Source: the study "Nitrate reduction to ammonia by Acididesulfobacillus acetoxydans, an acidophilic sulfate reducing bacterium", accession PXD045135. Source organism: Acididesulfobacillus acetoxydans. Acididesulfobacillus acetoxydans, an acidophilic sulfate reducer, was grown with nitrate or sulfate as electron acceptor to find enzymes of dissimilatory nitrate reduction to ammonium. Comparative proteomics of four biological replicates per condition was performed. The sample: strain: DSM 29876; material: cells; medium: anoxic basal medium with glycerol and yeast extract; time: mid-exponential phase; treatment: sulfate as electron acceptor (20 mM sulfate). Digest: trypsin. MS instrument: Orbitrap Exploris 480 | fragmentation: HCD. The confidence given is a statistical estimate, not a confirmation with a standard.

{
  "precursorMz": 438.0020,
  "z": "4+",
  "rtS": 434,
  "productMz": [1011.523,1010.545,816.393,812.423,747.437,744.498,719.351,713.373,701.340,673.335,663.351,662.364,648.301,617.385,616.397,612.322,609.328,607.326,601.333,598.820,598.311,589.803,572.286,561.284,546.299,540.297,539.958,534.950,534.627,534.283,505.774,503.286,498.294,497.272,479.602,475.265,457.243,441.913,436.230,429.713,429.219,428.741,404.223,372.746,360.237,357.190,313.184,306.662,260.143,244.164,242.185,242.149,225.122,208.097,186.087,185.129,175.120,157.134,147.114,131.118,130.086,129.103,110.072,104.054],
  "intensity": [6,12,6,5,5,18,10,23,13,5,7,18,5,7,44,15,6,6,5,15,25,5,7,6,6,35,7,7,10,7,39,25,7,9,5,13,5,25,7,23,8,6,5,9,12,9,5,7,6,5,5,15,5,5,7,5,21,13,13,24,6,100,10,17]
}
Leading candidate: LQALKGQPTVTHDGRK, probability 99%
Molecular formula: C75H129N25O23
Calculated monoisotopic mass: 1747.9693 Da
Precursor error: +5.5 ppm
Share of listed intensity explained: 49%
Bonds covered: 12 of 15
Observed mass: 1747.979 Da
Marked peaks: {"147.114": "y1", "360.237": "y3", "475.265": "y4", "612.322": "y5", "306.662": "y5^2", "713.373": "y6", "357.190": "y6^2", "812.423": "y7", "457.243": "y8^2", "1010.545": "y9", "505.774": "y9^2", "598.311": "y11^2", "662.364": "y12^2", "441.913": "y12^3", "479.602": "y13^3", "503.286": "y14^3", "242.149": "b2", "313.184": "b3", "129.103": "y1-H2O", "130.086": "y1-NH3", "561.284": "y10-NH3^2", "589.803": "y11-NH3^2", "225.122": "b2-NH3", "110.072": "imm H"}